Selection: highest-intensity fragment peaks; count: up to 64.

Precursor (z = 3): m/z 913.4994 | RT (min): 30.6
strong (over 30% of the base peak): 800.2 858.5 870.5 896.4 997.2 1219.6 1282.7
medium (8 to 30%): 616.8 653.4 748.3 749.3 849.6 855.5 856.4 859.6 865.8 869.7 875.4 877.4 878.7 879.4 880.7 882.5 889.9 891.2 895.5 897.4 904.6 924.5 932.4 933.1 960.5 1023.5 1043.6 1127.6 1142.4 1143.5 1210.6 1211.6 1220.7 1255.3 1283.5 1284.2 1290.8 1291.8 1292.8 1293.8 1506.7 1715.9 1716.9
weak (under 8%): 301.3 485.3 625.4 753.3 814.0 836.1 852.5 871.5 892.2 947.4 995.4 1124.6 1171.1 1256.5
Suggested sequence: (tmt)-APSPAPSSVPLGSEK(tmt)PSSVSQDR
Match confidence: 99%
Mods: a TMT 6/10/11-plex tag on the N-terminus and a TMT 6/10/11-plex tag on K15
Mass error: +4.1 ppm
Bond coverage: 11 of 22
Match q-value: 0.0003
Protein match: Ankyrin repeat domain-containing protein 17 (Ankrd17, Q99NH0)
Position in protein: 2399-2421
Taxon: Mus musculus
Measured neutral mass: 2737.476 Da
Labelled peaks: {"875.4": "y8", "616.8": "y9++", "753.3": "y12++", "1715.9": "y14", "858.5": "y14++", "1043.6": "y18++", "1127.6": "y20++", "1171.1": "y21++", "1219.6": "y22++", "301.3": "b1", "485.3": "b3", "653.4": "b5", "924.5": "b8", "1023.5": "b9", "1290.8": "b12", "1506.7": "b14", "932.4": "b15++", "1282.7": "b22++", "849.6": "y14-H2O++", "1210.6": "y22-H2O++", "625.4": "a5", "896.4": "a8", "1716.9": "y14 13C"}

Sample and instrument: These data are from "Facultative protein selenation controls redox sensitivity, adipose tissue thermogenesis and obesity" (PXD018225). organism=Mus musculus. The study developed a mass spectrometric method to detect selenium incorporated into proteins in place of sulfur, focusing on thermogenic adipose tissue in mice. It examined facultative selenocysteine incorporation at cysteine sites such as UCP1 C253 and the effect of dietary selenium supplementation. Proteolysis was carried out with trypsin. Instrument and fragmentation method: LTQ Orbitrap Velos, CID. Fragments were measured at unit resolution, so match them within 0.5 m/z.